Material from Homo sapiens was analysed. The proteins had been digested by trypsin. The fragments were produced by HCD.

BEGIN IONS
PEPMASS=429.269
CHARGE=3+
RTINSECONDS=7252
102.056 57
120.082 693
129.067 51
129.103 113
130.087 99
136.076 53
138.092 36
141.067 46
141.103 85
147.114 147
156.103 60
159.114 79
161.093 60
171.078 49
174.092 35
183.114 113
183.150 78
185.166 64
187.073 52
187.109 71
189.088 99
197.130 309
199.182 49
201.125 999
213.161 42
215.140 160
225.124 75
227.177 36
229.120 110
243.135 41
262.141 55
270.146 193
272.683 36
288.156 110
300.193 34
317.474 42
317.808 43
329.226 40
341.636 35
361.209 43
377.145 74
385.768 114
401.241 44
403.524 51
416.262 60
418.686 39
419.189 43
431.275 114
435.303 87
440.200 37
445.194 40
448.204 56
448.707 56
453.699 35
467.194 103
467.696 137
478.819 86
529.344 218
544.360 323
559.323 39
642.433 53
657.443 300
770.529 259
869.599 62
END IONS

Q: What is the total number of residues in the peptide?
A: The peptide is 11 residues long.

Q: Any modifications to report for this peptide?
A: No, nothing to report.

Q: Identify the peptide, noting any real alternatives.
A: DLTSVLILQRK [99%]

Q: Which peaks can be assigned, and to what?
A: y1-H2O+ at 129.103, y1-NH3+ at 130.087, y1+ at 147.114, int. SV-CO at 159.114, int. TS-CO at 161.093, int. TS-H2O at 171.078, int. VL-CO at 185.166, int. SV at 187.109, int. TS at 189.088, int. LT-H2O at 197.130, int. LI-CO at 199.182, a2+ at 201.125, int. VL at 213.161, int. LT at 215.140, int. LI at 227.177, b2+ at 229.120, int. TSV-H2O at 270.146, y4++ at 272.683, int. TSV at 288.156, int. SVL at 300.193, y5++ at 329.226, y6++ at 385.768, int. LTSV at 401.241, y3+ at 431.275, y7++ at 435.303, y8++ at 478.819, y9++ at 529.344, y4+ at 544.360, y5+ at 657.443, y6+ at 770.529, y7+ at 869.599

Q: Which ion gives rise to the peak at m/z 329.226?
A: m/z 329.226 corresponds to y5++, i.e. the last 5 residues (ILQRK), charge 2+.